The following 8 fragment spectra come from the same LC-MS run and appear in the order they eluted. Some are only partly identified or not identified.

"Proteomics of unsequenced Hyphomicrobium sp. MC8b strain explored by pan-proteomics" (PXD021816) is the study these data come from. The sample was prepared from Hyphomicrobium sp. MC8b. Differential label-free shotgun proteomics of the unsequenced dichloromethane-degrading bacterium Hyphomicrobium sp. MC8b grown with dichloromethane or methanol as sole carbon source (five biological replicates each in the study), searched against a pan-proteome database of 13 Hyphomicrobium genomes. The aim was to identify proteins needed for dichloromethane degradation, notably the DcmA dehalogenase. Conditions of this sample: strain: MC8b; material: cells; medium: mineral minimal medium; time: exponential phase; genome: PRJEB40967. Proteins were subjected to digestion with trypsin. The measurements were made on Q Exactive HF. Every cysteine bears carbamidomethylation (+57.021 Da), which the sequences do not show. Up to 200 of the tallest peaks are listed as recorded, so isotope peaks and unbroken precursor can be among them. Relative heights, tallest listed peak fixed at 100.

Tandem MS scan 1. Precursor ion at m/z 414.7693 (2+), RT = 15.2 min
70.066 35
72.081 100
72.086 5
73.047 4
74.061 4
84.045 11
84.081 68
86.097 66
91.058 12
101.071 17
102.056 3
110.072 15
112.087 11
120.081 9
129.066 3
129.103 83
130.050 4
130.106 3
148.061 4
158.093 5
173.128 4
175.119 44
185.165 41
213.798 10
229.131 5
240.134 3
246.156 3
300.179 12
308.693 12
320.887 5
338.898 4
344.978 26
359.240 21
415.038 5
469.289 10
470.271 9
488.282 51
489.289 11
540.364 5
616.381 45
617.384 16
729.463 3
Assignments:
- 175.119: y1 +R
- 359.240: y3 +AL
- 488.282: y4 +E
- 616.381: y5 +K
- 308.693: y5^2
- 729.463: y6 +L
- 158.093: y1-17
- 470.271: y4-18
- 300.179: y5-17^2
- 185.165: a2
- 72.081: imm V
- 84.045: imm E-18
- 84.081: imm K-17
- 86.097: imm L/I
- 102.056: imm E
- 112.087: imm R-17
- 489.289: y4 M+1
- 617.384: y5 M+1
Assignment: VLKEALR
Confidence: high, 90%
Other possibilities: none found
From protein: Cytochrome P450 (HYPDE_35128, N0B8T3)
Order not fixed by the main ion series: A5-L6

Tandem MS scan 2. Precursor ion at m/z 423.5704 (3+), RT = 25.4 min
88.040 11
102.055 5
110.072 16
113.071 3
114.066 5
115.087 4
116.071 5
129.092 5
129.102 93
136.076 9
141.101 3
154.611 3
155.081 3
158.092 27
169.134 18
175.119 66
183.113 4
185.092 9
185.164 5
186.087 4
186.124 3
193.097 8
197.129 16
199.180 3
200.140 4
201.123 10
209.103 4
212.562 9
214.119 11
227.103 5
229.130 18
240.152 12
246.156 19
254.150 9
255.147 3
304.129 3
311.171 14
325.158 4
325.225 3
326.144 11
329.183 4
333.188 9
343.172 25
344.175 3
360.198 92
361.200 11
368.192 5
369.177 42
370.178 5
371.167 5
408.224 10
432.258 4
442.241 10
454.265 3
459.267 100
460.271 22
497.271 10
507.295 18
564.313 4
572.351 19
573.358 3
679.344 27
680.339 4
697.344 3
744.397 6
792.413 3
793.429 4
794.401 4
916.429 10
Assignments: -
Assignment: unidentified

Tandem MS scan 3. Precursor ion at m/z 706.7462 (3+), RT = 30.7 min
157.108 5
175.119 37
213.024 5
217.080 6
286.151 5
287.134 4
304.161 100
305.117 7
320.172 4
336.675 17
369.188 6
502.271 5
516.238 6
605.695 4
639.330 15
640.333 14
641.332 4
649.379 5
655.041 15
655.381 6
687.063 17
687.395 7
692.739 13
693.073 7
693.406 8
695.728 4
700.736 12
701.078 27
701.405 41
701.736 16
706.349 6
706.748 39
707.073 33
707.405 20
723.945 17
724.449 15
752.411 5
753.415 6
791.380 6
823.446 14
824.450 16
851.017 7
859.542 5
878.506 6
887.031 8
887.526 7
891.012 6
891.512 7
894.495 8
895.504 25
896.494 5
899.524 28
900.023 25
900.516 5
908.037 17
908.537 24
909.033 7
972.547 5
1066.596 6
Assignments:
- 175.119: y1 +R
- 304.161: y2 +E
- 516.238: y4 +PD
- 336.675: y5^2 +R
- 723.945: b13^2
- 908.037: b16^2 +RPD
- 972.547: b17^2 +E
- 157.108: y1-18
- 286.151: y2-18
- 287.134: y2-17
- 899.524: b16-17^2
- 700.736: p-18^3
- 701.078: p-17^3
- 706.748: p^3
- 369.188: int(DRP)
- 724.449: b13^2 M+1
- 900.023: b16-17^2 M+1
- 908.537: b16^2 M+1
- 909.033: b16^2 M+2
Assignment: RGLRPIVAINKIDRPDER
Confidence: low, 60%
Other possibilities: none found

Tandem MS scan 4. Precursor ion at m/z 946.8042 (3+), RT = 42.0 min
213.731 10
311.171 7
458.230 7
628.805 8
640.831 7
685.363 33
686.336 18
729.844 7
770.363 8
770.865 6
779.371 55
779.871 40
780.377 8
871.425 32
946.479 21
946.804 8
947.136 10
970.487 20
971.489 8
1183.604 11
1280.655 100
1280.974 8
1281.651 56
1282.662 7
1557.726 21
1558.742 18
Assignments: -
Assignment: no peptide assigned

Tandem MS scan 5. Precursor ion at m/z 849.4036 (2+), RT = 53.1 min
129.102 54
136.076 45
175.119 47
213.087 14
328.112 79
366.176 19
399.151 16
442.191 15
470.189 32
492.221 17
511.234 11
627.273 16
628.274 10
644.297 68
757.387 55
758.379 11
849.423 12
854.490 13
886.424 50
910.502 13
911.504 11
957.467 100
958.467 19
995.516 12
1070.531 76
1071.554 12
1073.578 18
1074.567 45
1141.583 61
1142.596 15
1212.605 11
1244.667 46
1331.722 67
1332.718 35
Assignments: -
Assignment: no confident match

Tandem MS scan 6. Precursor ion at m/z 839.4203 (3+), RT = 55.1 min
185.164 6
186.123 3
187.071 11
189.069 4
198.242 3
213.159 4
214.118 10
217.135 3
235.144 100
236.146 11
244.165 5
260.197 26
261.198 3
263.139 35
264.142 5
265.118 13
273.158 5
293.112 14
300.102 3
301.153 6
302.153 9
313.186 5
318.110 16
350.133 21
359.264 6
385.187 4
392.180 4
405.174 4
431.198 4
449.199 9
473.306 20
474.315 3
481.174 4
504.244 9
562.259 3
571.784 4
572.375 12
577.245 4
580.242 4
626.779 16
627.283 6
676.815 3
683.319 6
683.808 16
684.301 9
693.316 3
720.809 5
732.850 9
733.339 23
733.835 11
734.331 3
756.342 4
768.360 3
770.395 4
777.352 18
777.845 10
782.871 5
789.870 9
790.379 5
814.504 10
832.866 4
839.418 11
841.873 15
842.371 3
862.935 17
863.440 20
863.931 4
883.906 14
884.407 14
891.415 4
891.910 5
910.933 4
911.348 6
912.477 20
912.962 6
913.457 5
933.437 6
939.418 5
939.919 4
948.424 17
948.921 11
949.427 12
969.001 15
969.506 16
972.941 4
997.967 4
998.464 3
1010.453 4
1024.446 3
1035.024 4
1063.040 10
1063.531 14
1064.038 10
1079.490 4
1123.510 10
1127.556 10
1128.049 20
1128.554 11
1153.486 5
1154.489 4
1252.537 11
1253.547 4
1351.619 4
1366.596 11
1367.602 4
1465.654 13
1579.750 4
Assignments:
- 862.935: y15^2
- 912.477: y16^2 +V
- 969.001: y17^2 +I
- 1063.040: y19^2 +GM
- 1127.556: y20^2 +E
- 263.139: b2 +VY
- 392.180: b3 +E
- 449.199: b4 +G
- 580.242: b5 +M
- 693.316: b6 +I
- 431.198: b4-18
- 235.144: a2
- 839.418: p^3
- 300.102: int(EGM-18)
- 302.153: int(GMI)
- 313.186: int(VNV)
- 318.110: int(EGM)
- 350.133: int(YEG)
- 481.174: int(YEGM)
- 236.146: a2 M+1
- 264.142: b2 M+1
- 863.440: y15^2 M+1
- 969.506: y17^2 M+1
- 1128.049: y20^2 M+1
- 1128.554: y20^2 M+2
Assignment: VYEGMIVGEHSRENDLEVNVVK
Confidence: high, 90%
Other possibilities: none found
From protein: Large ribosomal subunit assembly factor BipA (bipA, A0A1I7NT25)
Order not fixed by the main ion series: V1-Y2, G8-K22

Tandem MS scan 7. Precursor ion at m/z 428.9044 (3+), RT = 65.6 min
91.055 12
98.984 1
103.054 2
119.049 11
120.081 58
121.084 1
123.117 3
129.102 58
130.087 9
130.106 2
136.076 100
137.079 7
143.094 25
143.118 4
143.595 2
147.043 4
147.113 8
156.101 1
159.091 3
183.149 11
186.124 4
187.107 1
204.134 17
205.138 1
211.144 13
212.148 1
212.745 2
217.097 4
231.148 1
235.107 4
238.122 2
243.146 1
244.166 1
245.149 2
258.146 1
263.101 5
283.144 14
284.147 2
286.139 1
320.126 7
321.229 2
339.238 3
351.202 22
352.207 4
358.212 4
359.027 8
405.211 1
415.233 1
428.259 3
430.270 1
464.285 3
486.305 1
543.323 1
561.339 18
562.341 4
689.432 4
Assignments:
- 147.113: y1 +K
- 204.134: y2 +G
- 351.202: y3 +F
- 464.285: y4 +I
- 561.339: y5 +P
- 689.432: y6 +K
- 129.102: y1-18
- 130.087: y1-17
- 186.124: y2-18
- 187.107: y2-17
- 283.144: a2
- 183.149: int(PI-28)
- 211.144: int(PI)
- 235.107: int(FD-28)
- 263.101: int(FD)
- 286.139: int(DGL)
- 320.126: int(FDG)
- 339.238: int(LKP)
- 358.212: int(PIF)
- 415.233: int(PIFG)
- 486.305: int(KPIF)
- 120.081: imm F
- 136.076: imm Y
- 121.084: imm F M+1
- 130.106: y1-18 M+1
- 137.079: imm Y M+1
- 205.138: y2 M+1
- 212.148: int(PI) M+1
- 284.147: a2 M+1
- 352.207: y3 M+1
- 562.341: y5 M+1
Assignment: YFDGLKPIFGK
Confidence: very high, 98%
Other possibilities: none found
From protein: Cytochrome P450 (SAMN04488557_2831, A0A1I7NQ83)
Order not fixed by the main ion series: Y1-L5

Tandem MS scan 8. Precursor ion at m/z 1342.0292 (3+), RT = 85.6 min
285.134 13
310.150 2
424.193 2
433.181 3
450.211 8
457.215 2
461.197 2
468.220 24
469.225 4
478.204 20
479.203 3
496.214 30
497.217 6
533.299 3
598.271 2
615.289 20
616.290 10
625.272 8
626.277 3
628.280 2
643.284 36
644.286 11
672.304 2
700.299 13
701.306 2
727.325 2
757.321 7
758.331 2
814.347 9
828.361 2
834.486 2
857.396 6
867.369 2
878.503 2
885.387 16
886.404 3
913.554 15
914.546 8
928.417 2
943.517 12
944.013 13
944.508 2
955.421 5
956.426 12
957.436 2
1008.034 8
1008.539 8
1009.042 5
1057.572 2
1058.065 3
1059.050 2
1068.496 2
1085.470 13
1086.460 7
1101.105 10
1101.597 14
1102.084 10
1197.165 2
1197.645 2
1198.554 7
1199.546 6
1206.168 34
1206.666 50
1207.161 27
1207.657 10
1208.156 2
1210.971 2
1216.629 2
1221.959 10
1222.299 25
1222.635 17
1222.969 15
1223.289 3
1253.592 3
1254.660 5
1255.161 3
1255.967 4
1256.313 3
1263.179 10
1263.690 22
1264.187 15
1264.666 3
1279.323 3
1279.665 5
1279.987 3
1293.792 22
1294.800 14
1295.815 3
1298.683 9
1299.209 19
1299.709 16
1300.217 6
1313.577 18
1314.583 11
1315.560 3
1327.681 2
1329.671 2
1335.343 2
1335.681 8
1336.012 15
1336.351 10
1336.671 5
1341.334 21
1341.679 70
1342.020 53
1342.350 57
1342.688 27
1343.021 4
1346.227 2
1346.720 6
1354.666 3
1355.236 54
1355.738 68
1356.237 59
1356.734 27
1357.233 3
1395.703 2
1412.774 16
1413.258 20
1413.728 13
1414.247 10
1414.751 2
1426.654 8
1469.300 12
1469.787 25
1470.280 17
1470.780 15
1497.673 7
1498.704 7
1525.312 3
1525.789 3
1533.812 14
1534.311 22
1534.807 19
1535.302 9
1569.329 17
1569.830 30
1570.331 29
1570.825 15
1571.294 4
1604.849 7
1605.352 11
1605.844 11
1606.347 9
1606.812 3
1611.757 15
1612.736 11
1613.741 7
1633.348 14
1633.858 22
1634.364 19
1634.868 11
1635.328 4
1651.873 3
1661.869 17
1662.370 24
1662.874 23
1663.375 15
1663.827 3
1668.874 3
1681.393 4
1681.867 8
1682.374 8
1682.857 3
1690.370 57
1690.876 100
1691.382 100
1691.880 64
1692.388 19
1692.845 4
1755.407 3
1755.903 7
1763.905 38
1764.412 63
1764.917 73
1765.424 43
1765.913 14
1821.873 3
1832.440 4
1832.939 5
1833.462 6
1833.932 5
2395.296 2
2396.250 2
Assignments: -
Assignment: unassigned